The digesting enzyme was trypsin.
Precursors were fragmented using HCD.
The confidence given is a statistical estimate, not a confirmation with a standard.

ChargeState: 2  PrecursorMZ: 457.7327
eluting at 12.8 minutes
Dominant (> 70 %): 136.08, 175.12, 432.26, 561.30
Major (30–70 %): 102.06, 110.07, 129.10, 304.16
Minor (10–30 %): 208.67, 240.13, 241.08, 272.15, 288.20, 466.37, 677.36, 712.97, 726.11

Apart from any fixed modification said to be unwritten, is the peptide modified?
Yes; cyclisation to pyroglutamate on the N-terminus.

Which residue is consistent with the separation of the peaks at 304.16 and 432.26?
A difference of 128.10 is observed; it matches lysine (K), residue mass 128.09.

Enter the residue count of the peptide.
A total of 7 residues.

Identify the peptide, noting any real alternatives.
(-17.03)-QEIEKER
Confidence in the match: near certain

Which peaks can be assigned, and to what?
y1 at 175.12; y4 at 561.30; y3 at 432.26; y2 at 304.16; immonium E at 102.06; b2 at 241.08; y4-H2O^2+ at 272.15